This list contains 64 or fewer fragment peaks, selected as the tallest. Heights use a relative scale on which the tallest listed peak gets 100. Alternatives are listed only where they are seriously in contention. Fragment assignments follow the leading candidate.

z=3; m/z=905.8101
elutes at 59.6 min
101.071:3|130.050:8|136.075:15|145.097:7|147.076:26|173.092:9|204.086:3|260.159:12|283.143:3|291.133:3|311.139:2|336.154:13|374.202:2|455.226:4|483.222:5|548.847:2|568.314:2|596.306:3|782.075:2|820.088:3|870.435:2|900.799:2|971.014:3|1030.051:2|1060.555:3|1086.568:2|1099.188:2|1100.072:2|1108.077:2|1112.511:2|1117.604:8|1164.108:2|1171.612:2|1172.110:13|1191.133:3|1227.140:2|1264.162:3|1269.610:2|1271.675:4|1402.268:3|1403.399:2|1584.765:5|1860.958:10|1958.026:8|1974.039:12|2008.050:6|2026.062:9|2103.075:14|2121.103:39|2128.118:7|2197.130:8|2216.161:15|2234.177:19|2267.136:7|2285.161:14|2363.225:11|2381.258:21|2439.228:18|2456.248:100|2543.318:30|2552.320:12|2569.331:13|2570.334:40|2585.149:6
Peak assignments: immonium Q = 101.071; y1-NH3+ = 130.050; immonium Y = 136.075; a2+ = 145.097; y1+ = 147.076; b2+ = 173.092; y2+ = 260.159; int YF-CO = 283.143; int YF = 311.139; b3+ = 336.154; y3+ = 374.202; a4+ = 455.226; b4+ = 483.222; a5+ = 568.314; b5+ = 596.306; y18++ = 1060.555; b20++ = 1171.612; b13+ = 1584.765; b17-H2O+ = 2008.050; b17+ = 2026.062; y18-NH3+ = 2103.075; b19-NH3+ = 2197.130; y19-NH3+ = 2216.161; y20-NH3+ = 2363.225; b21-NH3+ = 2439.228; b21+ = 2456.248; y21+ = 2543.318; b22-NH3+ = 2552.320; b22+ = 2569.331
Candidates:
* TAYFLYQQQGRLDKLTVTSQNLQ, 0.90
Chemical formula: C121H191N33O38 | Theoretical neutral mass: 2714.4028 Da | Cleavages seen: 9 of 22 | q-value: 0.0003 | Observed mass: 2714.408 Da | Residues the ladder does not order: T1-A2, Y6-D13, K14-V17, T18-Q20

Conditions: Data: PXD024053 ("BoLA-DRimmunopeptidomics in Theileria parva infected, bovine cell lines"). Sample: Bos taurus. Digestion enzyme: none used.